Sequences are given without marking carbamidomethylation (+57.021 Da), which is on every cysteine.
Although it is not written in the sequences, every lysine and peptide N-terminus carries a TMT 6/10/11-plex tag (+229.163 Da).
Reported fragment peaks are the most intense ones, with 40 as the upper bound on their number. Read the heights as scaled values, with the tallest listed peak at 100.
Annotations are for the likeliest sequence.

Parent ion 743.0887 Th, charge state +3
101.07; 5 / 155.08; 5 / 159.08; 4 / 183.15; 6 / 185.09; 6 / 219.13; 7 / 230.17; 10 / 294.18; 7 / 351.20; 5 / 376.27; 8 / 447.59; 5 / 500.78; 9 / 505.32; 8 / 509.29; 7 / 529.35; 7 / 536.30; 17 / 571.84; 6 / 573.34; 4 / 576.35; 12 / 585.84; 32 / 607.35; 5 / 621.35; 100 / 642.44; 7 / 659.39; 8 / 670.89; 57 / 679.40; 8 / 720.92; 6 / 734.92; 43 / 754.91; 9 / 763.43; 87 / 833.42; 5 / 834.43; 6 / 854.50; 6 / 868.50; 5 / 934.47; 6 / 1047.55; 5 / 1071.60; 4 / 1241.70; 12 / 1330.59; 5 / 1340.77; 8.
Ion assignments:
  219.13 y2
  500.78 b7^2+
  1071.60 b8
  536.30 b8^2+
  585.84 b9^2+
  1241.70 b10
  621.35 b10^2+
  1340.77 b11
  670.89 b11^2+
  734.92 b12^2+
  763.43 b13^2+
  868.50 b15^2+
  854.50 b6-NH3
  754.91 b13-NH3^2+
  155.08 int. GP
  159.08 int. AS
  101.07 imm. Q
  230.17 intact tag
Top candidate: GSRVEIEAVAVQGPLTTASL [0.90]
Elemental formula: C94[13C]4H168N25[15N]O32
Monoisotopic mass: 2226.2423 Da
Share of listed intensity explained: 75%
Cleavages seen: 9 of 19
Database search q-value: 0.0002
Source protein: 2-iminobutanoate/2-iminopropanoate deaminase (A0ABI7YKF6)
Measured neutral mass: 2226.244 Da

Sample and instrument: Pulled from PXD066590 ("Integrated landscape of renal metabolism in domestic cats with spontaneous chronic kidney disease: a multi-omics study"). The analysed material came from Felis catus. Sample conditions: material: kidney medulla. Proteins were proteolysed with trypsin. The instrument in this experiment was Orbitrap Fusion Lumos.